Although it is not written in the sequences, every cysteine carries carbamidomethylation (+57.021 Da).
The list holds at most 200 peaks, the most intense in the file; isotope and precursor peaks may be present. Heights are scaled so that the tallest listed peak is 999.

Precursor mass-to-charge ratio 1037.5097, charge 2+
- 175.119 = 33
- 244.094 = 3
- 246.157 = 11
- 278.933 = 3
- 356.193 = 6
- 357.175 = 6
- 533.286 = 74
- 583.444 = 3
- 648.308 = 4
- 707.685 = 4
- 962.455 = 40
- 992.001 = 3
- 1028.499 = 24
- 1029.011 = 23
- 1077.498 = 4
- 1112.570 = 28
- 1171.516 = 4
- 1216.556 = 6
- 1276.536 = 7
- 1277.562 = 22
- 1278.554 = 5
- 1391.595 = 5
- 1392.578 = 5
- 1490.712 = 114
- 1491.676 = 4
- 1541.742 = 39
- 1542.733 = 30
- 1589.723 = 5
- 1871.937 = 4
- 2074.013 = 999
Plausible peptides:
* AGLNIDSAVRDWQDCVVR, probability 60%
Fragment matches: 175.119 -> y1 | 533.286 -> y4 | 648.308 -> y5 | 962.455 -> y7 | 1490.712 -> y12 | 356.193 -> b4 | 1112.570 -> b11 | 1541.742 -> b14 | 1216.556 -> y9-NH3 | 1028.499 -> parent-H2O++ | 2074.013 -> parent | 1542.733 -> b14 isotope

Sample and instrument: Source organism: Nitrososphaera viennensis EN76. Sample details: strain: EN76; material: cells; treatment: copper limitation (TETA chelator); time: 13 days; extract: TRIzol protein extract. The protein sample was treated with trypsin for digestion. Data acquired on Q Exactive Plus. These are deconvoluted peaks, so an ion of higher charge, the precursor included, can appear at its 1+ m/z.